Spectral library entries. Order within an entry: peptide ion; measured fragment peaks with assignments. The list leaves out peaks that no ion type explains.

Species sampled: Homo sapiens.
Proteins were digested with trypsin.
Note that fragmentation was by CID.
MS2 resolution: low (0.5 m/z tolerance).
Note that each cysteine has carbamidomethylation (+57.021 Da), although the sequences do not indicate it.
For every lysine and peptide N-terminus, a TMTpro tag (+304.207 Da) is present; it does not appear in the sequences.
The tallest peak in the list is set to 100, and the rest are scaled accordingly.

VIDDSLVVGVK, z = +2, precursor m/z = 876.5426
404.40 25 b_1
451.41 62 y_1
550.52 19 y_2
607.55 100 y_3
632.58 34 b_3
706.66 60 y_4
747.56 51 b_4
805.72 29 y_5
834.63 18 b_5
947.69 36 b_6
1005.90 44 y_7
1046.84 84 b_7
1047.82 15 b_7+i
1121.00 32 y_8
1145.94 66 b_8
1202.91 21 b_9
1236.06 49 y_9
1237.14 20 y_9+i
1302.03 36 b_10
1349.12 32 y_10
Posterior probability: 0.99

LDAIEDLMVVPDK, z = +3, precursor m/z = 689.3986
332.35 10 y_3(2+)
451.40 7 y_1
481.45 8 b_6(2+)
538.02 67 b_7(2+)
603.56 84 b_8(2+)
653.07 71 b_9(2+)
663.48 100 y_3
664.42 31 y_3+i
702.66 45 b_10(2+)
744.57 3 y_4-H2O
762.53 12 y_4
763.61 4 y_4+i
961.58 9 b_6
962.60 4 b_6+i
1074.71 3 b_7
1205.82 3 b_8
1403.93 3 b_10
Posterior probability: 0.99

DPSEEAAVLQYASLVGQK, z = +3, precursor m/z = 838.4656
451.47 22 y_1
503.06 9 b_7(2+)
552.60 23 b_8(2+)
562.57 6 y_2-NH3
579.53 19 y_2
580.52 5 y_2+i
609.17 14 b_9(2+)
619.55 6 y_3-NH3
636.53 64 y_3
637.57 13 y_3+i
735.65 32 y_4
736.63 12 y_4+i
754.78 52 b_11(2+)
790.28 64 b_12(2+)
791.01 8 y_12(2+)
824.76 12 b_13-H2O(2+)
826.82 7 y_13(2+)
848.74 4 y_5
881.38 100 b_14-H2O(2+)
890.43 11 b_14(2+)
935.74 8 y_6
939.96 93 b_15(2+)
968.28 17 b_16(2+)
1103.83 20 b_8
1104.81 10 b_8+i
1216.89 6 b_9
1218.05 6 b_9+i
Posterior probability: 0.99

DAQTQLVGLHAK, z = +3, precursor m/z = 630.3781
330.43 58 y_3(2+)
415.61 59 y_5(2+)
420.35 13 b_1
424.75 18 b_5(2+) or y_9(3+)
451.40 78 y_1
464.98 16 y_6(2+)
481.32 44 b_6(2+)
522.44 100 y_2
523.49 32 y_2+i
530.89 13 b_7(2+)
559.38 17 b_8(2+)
619.41 27 b_3
624.47 18 p-H2O(3+)
659.54 67 y_3
675.60 19 b_10-H2O(2+)
684.61 66 b_10(2+)
720.10 47 b_11(2+)
735.65 17 y_11(2+)
829.58 40 y_5
830.64 18 y_5+i
848.62 26 b_5
961.64 15 b_6
1060.70 16 b_7
1117.74 13 b_8
Posterior probability: 0.99